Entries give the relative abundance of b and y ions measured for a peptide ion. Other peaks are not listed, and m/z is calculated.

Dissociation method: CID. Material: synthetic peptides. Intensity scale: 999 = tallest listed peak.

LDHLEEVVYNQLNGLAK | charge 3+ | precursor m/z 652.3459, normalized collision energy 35
218.150	95	y2
229.118	13	b2
240.134	6	b4++
308.195	6	y6++
331.234	40	y3
366.177	11	b3
369.177	22	b6++
372.224	34	y7++
388.255	168	y4
418.711	117	b7++
429.246	251	y8++
468.245	416	b8++
479.261	39	b4
502.298	999	y5
510.777	583	y9++
549.777	248	b9++
560.311	194	y10++
606.798	146	b10++
608.304	117	b5
615.382	874	y6
670.828	559	b11++
674.367	14	y12++
727.370	325	b12++
737.346	107	b6
738.888	29	y13++
743.441	344	y7
784.391	181	b13++
795.430	16	y14++
836.415	536	b7
857.484	612	y8
869.444	406	b15++
904.963	188	b16++
921.473	11	y16++
935.483	836	b8
1020.547	345	y9
1098.547	180	b9
1119.616	82	y10
1212.589	25	b10
1218.684	1	y11
1340.648	2	b11
1453.732	1	b12

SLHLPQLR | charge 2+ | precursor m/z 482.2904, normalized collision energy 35
175.119	11	y1
201.123	8	b2
226.137	1	b4++
257.161	1	y4++
288.203	5	y2
313.703	3	y5++
338.182	276	b3
382.232	999	y6++
395.235	1	b7++
416.262	8	y3
438.774	25	y7++
451.266	280	b4
513.314	728	y4
548.319	5	b5
626.398	326	y5
676.378	6	b6
763.457	76	y6
789.462	15	b7
876.541	1	y7

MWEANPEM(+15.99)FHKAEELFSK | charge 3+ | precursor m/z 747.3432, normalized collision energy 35
234.145	1	y2
312.174	6	y5++
318.127	137	b2
381.213	10	y3
412.213	24	y7++
447.170	67	b3
476.261	19	y8++
494.297	22	y4
518.207	56	b4
618.325	37	y10++
623.340	23	y5
632.250	62	b5
645.258	17	b10++
709.305	36	b11++
729.302	340	b6
752.383	7	y6
804.890	487	y13++
809.345	21	b13++
823.420	46	y7
858.345	25	b7
861.911	338	y14++
873.866	40	b14++
897.430	541	y15++
930.408	56	b15++
951.515	15	y8
961.951	999	y16++
1003.942	20	b16++
1047.458	28	b17++
1054.991	147	y17++
1088.573	9	y9
1152.449	14	b9
1235.642	5	y10
1289.508	3	b10
1382.677	3	y11
1488.640	1	b12
1608.773	1	y13

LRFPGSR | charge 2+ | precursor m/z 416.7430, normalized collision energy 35
175.119	213	y1
208.616	34	y4++
262.151	29	y2
270.192	456	b2
282.150	24	y5++
286.171	11	b5++
319.172	66	y3
329.687	15	b6++
360.201	134	y6++
417.261	3	b3
514.314	10	b4
563.294	999	y5
571.335	161	b5
658.367	252	b6
719.395	1	y6

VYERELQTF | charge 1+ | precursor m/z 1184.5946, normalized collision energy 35
392.182	18	b3
395.193	11	y3
508.277	10	y4
548.283	248	b4
637.319	6	y5
677.325	225	b5
790.409	104	b6
793.420	999	y6
918.468	281	b7
922.463	127	y7
1019.516	276	b8
1085.526	58	y8

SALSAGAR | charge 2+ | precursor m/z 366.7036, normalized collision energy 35
159.076	369	b2
175.119	29	y1
231.127	4	y5++
246.156	32	y2
272.160	382	b3
287.669	539	y6++
303.178	403	y3
323.188	25	y7++
359.193	175	b4
374.215	329	y4
430.230	181	b5
461.247	914	y5
487.251	21	b6
558.288	14	b7
574.331	999	y6
645.368	7	y7

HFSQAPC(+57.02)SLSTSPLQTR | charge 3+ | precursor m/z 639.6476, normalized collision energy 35
259.158	6	y4++
276.167	60	y2
285.135	63	b2
286.135	27	b5++
307.685	84	y5++
351.201	53	y6++
372.167	27	b3
401.725	62	y7++
404.225	74	y3
414.677	44	b7++
445.241	60	y8++
458.193	105	b8++
500.225	107	b4
501.783	61	y9++
514.735	272	b9++
517.309	77	y4
545.299	494	y10++
558.251	514	b10++
571.262	205	b5
608.774	441	b11++
614.362	999	y5
625.314	184	y11++
652.290	381	b12++
668.315	19	b6
673.840	204	y12++
700.817	230	b13++
701.394	531	y6
709.359	62	y13++
757.359	115	b14++
773.388	82	y14++
802.442	345	y7
816.904	32	y15++
821.388	294	b15++
828.346	153	b7
871.912	134	b16++
889.474	750	y8
890.438	429	y16++
915.378	83	b8
1002.558	81	y9
1028.462	84	b9
1089.590	81	y10
1115.494	47	b10
1216.542	38	b11
1303.574	11	b12

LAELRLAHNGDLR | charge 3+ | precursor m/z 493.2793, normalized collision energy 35
175.119	62	y1
185.128	78	b2
202.119	5	y3++
230.629	6	y4++
287.651	14	y5++
288.203	944	y2
292.182	12	b5++
314.171	26	b3
356.180	58	y6++
384.242	23	b7++
391.699	22	y7++
403.230	25	y3
427.255	41	b4
448.241	66	y8++
452.772	162	b8++
460.251	139	y4
509.793	137	b9++
526.291	46	y9++
538.304	39	b10++
574.294	229	y5
582.833	128	y10++
583.356	142	b5
595.817	999	b11++
647.355	721	y11++
652.359	45	b12++
682.873	473	y12++
696.440	40	b6
711.353	78	y6
767.477	151	b7
782.390	17	y7
895.474	1	y8
904.536	20	b8
1018.579	1	b9
1075.601	1	b10

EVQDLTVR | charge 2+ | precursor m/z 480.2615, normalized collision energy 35
175.119	118	y1
229.118	57	b2
274.187	344	y2
302.177	1	y5++
357.177	139	b3
366.206	238	y6++
375.235	999	y3
415.740	12	y7++
488.319	160	y4
585.288	48	b5
603.346	444	y5
686.336	15	b6
731.405	221	y6
785.404	7	b7
830.473	2	y7